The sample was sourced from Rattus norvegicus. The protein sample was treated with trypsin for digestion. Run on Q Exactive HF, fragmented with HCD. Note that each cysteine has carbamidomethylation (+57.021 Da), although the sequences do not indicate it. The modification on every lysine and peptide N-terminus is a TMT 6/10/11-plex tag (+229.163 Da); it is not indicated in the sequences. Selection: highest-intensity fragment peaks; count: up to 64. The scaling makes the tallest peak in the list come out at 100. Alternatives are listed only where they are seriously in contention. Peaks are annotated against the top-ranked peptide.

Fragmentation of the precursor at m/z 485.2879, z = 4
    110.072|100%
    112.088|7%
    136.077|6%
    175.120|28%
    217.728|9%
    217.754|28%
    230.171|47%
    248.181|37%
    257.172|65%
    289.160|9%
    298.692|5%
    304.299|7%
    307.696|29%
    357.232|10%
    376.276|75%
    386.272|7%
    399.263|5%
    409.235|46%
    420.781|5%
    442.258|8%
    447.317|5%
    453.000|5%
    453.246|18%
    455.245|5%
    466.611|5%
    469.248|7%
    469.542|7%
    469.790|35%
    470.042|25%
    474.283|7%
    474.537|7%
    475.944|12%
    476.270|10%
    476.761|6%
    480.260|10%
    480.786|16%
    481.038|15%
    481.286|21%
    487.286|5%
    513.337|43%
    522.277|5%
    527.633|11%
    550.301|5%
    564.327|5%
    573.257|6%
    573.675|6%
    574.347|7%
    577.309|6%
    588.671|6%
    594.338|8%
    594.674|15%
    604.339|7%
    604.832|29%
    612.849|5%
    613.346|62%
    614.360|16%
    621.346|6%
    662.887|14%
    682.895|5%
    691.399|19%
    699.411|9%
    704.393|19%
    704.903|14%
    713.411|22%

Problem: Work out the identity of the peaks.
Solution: y1 +K 376.276; y2 +H 513.337; y2^2 257.172; y3^2 +T 307.696; y4^2 +V 357.232; y8^2 550.301; b1 +R 386.272; b9^2 613.346; b9^3 409.235; b10^2 +V 662.887; b10^3 442.258; b11^2 +T 713.411; b11^3 475.944; y3-H2O^2 298.692; b9-H2O^2 604.339; b9-NH3^2 604.832; b11-H2O^2 704.393; b11-NH3^2 704.903; parent-H2O^4 480.786; parent-NH3^4 481.038; imm H 110.072; imm R-NH3 112.088; whole tag 230.171; parent-NH3^4 M+1 481.286

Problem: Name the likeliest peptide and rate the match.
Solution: RPTVRPSSDVTHK [probable]

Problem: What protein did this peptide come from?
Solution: NADH dehydrogenase [ubiquinone] iron-sulfur protein 3, mitochondrial (Ndufs3, D3ZG43), residues 125 to 137 (shared; other genes: 1).

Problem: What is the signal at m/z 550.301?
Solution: The ion observed at m/z 550.301 is y8^2. It represents the last 8 residues (PSSDVTHK), charge 2+.